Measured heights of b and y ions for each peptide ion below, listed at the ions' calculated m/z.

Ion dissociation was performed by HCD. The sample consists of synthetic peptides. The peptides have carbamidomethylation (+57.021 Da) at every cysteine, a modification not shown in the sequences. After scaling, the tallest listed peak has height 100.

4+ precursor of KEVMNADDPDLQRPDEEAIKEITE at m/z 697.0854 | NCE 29
* 148.060; I=100 = y1
* 249.108; I=38 = y2
* 258.145; I=11 = b2
* 337.171; I=5 = b6²⁺
* 357.213; I=22 = b3
* 394.684; I=5 = b7²⁺
* 488.254; I=24 = b4
* 602.297; I=19 = b5
* 619.330; I=27 = y5
* 628.318; I=68 = y16³⁺
* 673.334; I=16 = b6
* 715.362; I=11 = y12²⁺
* 732.414; I=14 = y6
* 756.859; I=8 = b13²⁺
* 779.391; I=24 = y13²⁺
* 788.361; I=22 = b7
* 808.716; I=8 = b21³⁺
* 835.933; I=22 = y14²⁺
* 846.411; I=5 = b22³⁺
* 893.447; I=27 = y15²⁺
* 903.388; I=70 = b8
* 927.420; I=8 = b16²⁺
* 941.973; I=49 = y16²⁺
* 991.942; I=14 = b17²⁺
* 999.487; I=5 = y17²⁺
* 1027.460; I=16 = b18²⁺
* 1084.002; I=14 = b19²⁺
* 1092.519; I=5 = y19²⁺
* 1115.467; I=11 = b10

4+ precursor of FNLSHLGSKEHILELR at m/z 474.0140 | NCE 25
* 262.119; I=22 = b2
* 288.203; I=9 = y2
* 300.150; I=1 = b5²⁺
* 375.203; I=1 = b3
* 390.740; I=2 = y6²⁺
* 417.246; I=6 = y3
* 432.254; I=4 = y11³⁺
* 455.242; I=3 = b12³⁺
* 477.940; I=22 = y12³⁺
* 506.951; I=32 = y13³⁺
* 530.330; I=18 = y4
* 535.951; I=1 = b14³⁺
* 544.646; I=92 = y14³⁺
* 582.660; I=100 = y15³⁺
* 591.336; I=28 = y10²⁺
* 625.817; I=3 = b11²⁺
* 643.414; I=6 = y5
* 647.878; I=17 = y11²⁺
* 716.407; I=5 = y12²⁺
* 759.923; I=8 = y13²⁺
* 780.473; I=2 = y6

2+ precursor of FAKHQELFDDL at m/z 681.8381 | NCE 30
* 132.102; I=19 = y1
* 219.113; I=8 = b2
* 247.129; I=39 = y2
* 362.156; I=11 = y3
* 371.188; I=14 = b6²⁺
* 427.730; I=22 = b7²⁺
* 484.267; I=4 = b4
* 501.264; I=30 = b8²⁺
* 509.224; I=14 = y4
* 558.777; I=64 = b9²⁺
* 608.304; I=4 = y10²⁺
* 612.325; I=16 = b5
* 616.291; I=100 = b10²⁺
* 622.308; I=8 = y5
* 741.368; I=30 = b6
* 854.452; I=43 = b7
* 1001.520; I=27 = b8
* 1016.468; I=7 = y8
* 1116.547; I=14 = b9
* 1144.563; I=9 = y9
* 1231.574; I=15 = b10

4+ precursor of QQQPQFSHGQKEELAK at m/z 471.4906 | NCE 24
* 147.113; I=4 = y1
* 218.150; I=2 = y2
* 257.124; I=6 = b2
* 376.200; I=2 = y10³⁺
* 385.183; I=4 = b3
* 425.223; I=5 = y11³⁺
* 451.751; I=3 = y8²⁺
* 460.277; I=2 = y4
* 467.909; I=2 = y12³⁺
* 500.260; I=100 = y13³⁺
* 520.280; I=7 = y9²⁺
* 563.796; I=12 = y10²⁺
* 579.617; I=3 = b15³⁺
* 589.319; I=2 = y5
* 637.330; I=29 = y11²⁺
* 701.360; I=5 = y12²⁺
* 749.886; I=5 = y13²⁺

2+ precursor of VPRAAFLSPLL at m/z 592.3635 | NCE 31
* 132.102; I=5 = y1
* 245.186; I=9 = y2
* 342.239; I=43 = y3
* 421.748; I=5 = b8²⁺
* 429.271; I=7 = y4
* 470.274; I=18 = b9²⁺
* 495.304; I=3 = b5
* 642.372; I=12 = b6
* 755.456; I=22 = b7
* 842.488; I=100 = b8
* 1052.625; I=12 = b10

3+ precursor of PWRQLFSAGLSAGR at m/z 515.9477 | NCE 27
* 175.119; I=2 = y1
* 195.608; I=2 = y4²⁺
* 232.140; I=5 = y2
* 252.150; I=6 = y5²⁺
* 284.139; I=3 = b2
* 284.653; I=5 = b4²⁺
* 303.178; I=15 = y3
* 316.180; I=2 = y7²⁺
* 341.195; I=25 = b5²⁺
* 359.696; I=3 = y8²⁺
* 390.210; I=76 = y4
* 414.729; I=24 = b6²⁺
* 440.240; I=5 = b3
* 458.245; I=28 = b7²⁺
* 493.764; I=17 = b8²⁺
* 503.294; I=22 = y5
* 522.275; I=18 = b9²⁺
* 560.315; I=100 = y6
* 568.299; I=6 = b4
* 578.817; I=6 = b10²⁺
* 622.333; I=4 = b11²⁺
* 631.352; I=41 = y7
* 631.852; I=14 = y12²⁺
* 681.383; I=19 = b5
* 718.384; I=62 = y8
* 724.891; I=35 = y13²⁺
* 828.452; I=17 = b6
* 865.453; I=11 = y9
* 915.484; I=11 = b7
* 986.521; I=6 = b8
* 1043.542; I=15 = b9

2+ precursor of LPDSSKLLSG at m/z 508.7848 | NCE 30
* 163.071; I=10 = y2
* 211.144; I=7 = b2
* 276.155; I=1 = y3
* 326.171; I=2 = b3
* 371.211; I=6 = b7²⁺
* 427.753; I=2 = b8²⁺
* 452.243; I=100 = y9²⁺
* 517.334; I=1 = y5
* 604.366; I=3 = y6
* 628.330; I=5 = b6
* 691.398; I=7 = y7
* 741.414; I=8 = b7
* 806.425; I=12 = y8
* 854.498; I=3 = b8
* 903.478; I=7 = y9

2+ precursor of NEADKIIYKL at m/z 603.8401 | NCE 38
* 132.102; I=10 = y1
* 244.093; I=95 = b2
* 260.197; I=100 = y2
* 315.130; I=32 = b3
* 389.265; I=2 = y6²⁺
* 423.260; I=42 = y3
* 430.157; I=36 = b4
* 446.779; I=1 = y7²⁺
* 482.297; I=4 = y8²⁺
* 536.344; I=24 = y4
* 546.819; I=2 = y9²⁺
* 558.252; I=21 = b5
* 649.428; I=11 = y5
* 671.336; I=60 = b6
* 777.523; I=9 = y6
* 784.420; I=25 = b7
* 892.550; I=8 = y7
* 947.483; I=5 = b8
* 963.587; I=15 = y8
* 1092.630; I=2 = y9

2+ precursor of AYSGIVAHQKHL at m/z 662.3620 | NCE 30
* 235.108; I=8 = b2
* 269.161; I=14 = y2
* 322.140; I=3 = b3
* 367.209; I=2 = y6²⁺
* 379.161; I=4 = b4
* 397.256; I=4 = y3
* 416.743; I=4 = y7²⁺
* 473.285; I=1 = y8²⁺
* 492.245; I=4 = b5
* 501.796; I=6 = y9²⁺
* 525.314; I=4 = y4
* 545.312; I=18 = y10²⁺
* 591.314; I=2 = b6
* 596.815; I=5 = b11²⁺
* 626.844; I=5 = y11²⁺
* 662.373; I=100 = y5
* 733.410; I=13 = y6
* 799.410; I=3 = b8
* 832.479; I=18 = y7
* 927.468; I=4 = b9
* 1002.584; I=5 = y9
* 1055.563; I=8 = b10
* 1089.616; I=13 = y10

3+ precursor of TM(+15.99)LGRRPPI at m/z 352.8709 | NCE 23
* 249.090; I=5 = b2
* 326.207; I=6 = y3
* 348.219; I=16 = y6²⁺
* 404.761; I=100 = y7²⁺
* 478.279; I=80 = y8²⁺